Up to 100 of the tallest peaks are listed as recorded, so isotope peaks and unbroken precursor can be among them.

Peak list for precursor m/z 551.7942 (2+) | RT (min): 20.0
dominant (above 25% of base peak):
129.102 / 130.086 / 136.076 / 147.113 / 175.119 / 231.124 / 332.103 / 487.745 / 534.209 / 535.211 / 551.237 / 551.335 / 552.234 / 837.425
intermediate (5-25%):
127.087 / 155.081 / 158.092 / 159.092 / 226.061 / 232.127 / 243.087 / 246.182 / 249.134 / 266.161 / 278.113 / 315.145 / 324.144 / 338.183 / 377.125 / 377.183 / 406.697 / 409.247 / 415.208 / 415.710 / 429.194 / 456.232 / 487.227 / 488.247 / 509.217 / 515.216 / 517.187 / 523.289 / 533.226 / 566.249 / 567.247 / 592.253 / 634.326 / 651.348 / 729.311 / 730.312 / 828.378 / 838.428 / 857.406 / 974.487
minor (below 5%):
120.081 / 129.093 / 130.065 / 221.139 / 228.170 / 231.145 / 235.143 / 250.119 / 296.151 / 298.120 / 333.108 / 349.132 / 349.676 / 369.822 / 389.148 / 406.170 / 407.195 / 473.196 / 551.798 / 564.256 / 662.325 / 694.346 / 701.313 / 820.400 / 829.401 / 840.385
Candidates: {"KHWQNYVK": 0.99}
Molecular formula: C52H75N15O12; Share of listed intensity explained: 43%; Backbone bonds with an ion: 7 of 7; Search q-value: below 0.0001; Precursor neutral mass: 1101.574 Da; Order taken from the database: none
Identified fragments:
| m/z | ion |
|---|---|
| 129.102 | y1-18 |
| 136.076 | imm(Y) |
| 130.086 | y1-17 |
| 837.425 | y6 |
| 147.113 | y1 |
| 487.745 | y7^2 |
| 838.428 | y6 M+1 |
| 566.249 | int HWQN |
| 159.092 | imm(W) |
| 246.182 | y2 |
| 266.161 | b2 |
| 488.247 | y7^2 M+1 |
| 592.253 | int WQNY |
| 974.487 | y7 |
| 651.348 | y5 |
| 409.247 | y3 |
| 634.326 | y5-17 |
| 857.406 | b6 |
| 523.289 | y4 |
| 377.183 | int NYV |
| 567.247 | int HWQN M+1 |
| 249.134 | b2-17 |
| 406.170 | int QNY |
| 228.170 | y2-18 |
| 820.400 | y6-17 |
| 551.798 | p^2 |
| 694.346 | b5 |
| 840.385 | b6-17 |

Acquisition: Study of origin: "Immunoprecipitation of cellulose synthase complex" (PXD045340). This one is from Arabidopsis thaliana. Experimental condition: material: seedlings; genotype: expressing LTi6b-GFP; treatment: control bait LTi6b-GFP; time: 10 days old; extract: GFP-Trap immunoprecipitation, on-bead trypsin digest. Proteins were subjected to digestion with trypsin. Spectra were acquired by HCD fragmentation; the instrument was Q Exactive.